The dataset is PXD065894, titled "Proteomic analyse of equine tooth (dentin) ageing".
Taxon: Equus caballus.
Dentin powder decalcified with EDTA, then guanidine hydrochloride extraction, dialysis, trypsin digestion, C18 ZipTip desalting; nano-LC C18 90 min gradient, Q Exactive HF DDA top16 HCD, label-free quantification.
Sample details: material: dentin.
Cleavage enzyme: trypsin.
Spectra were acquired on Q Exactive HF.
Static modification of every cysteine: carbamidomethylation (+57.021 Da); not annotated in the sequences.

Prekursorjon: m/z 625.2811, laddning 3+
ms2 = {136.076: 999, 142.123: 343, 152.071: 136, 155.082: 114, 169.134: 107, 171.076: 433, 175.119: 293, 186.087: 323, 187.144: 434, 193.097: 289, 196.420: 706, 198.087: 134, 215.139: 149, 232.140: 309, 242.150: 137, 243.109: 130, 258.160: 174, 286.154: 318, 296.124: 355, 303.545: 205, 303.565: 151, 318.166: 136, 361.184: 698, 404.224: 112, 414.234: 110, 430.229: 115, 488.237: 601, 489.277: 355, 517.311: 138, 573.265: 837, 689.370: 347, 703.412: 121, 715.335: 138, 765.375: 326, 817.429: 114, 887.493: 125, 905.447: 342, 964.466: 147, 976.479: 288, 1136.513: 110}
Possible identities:
* ITDNM(ox)FCAGFKPDEGR [0.99]
Modifications: oxidation on M5
Elemental formula: C79H120N22O27S2
Calculated monoisotopic mass: 1872.8135 Da
Explained intensity: 30%
Backbone bonds with an ion: 8 of 15
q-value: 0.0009
Protein match: Prothrombin (F2, F7BFJ1)
Organism: Equus caballus
Peaks accounted for: 175.12 (y1 +R), 232.14 (y2 +G), 361.18 (y3 +E), 573.27 (y5 +PD), 905.45 (y8 +GFK), 976.48 (y9 +A), 1136.51 (y10 +C), 215.14 (b2 +IT), 187.14 (a2)